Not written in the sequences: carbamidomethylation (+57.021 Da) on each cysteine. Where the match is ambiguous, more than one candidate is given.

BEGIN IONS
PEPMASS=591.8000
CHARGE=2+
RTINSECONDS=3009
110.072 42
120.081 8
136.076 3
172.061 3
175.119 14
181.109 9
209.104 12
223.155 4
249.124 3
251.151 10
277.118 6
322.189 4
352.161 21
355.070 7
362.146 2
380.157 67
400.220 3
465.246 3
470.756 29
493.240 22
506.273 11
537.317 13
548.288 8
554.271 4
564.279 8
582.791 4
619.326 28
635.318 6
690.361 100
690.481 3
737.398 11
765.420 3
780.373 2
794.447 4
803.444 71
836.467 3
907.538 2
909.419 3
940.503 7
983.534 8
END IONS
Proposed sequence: (+42.01)-EAHLAAMLER [secure, 99%]
Modified residues: acetylation on the N-terminus | Formula: C50H83N15O16S | Calculated monoisotopic mass: 1181.5863 Da | Matched intensity: 85% | Bond coverage: 7 of 9 | Source protein: Stathmin-4 (STMN4, Q9H169) | Location: 157-166 | Species: Homo sapiens | Residues the ladder does not order: M7-E9
Peak identities: {"175.119": "y1", "548.288": "y4", "619.326": "y5", "690.361": "y6", "803.444": "y7", "940.503": "y8", "470.756": "y8(2+)", "506.273": "y9(2+)", "172.061": "b1", "380.157": "b3", "493.240": "b4", "564.279": "b5", "635.318": "b6", "400.220": "y3-NH3", "362.146": "b3-H2O", "352.161": "a3", "465.246": "a4", "582.791": "precursor-H2O(2+)", "181.109": "internal AH-CO", "209.104": "internal AH", "223.155": "internal HL-CO", "251.151": "internal HL", "322.189": "internal AHL", "110.072": "imm H"}

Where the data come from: In terms of species, the sample is from Homo sapiens. The enzyme used for digestion was trypsin. Fragmentation: HCD.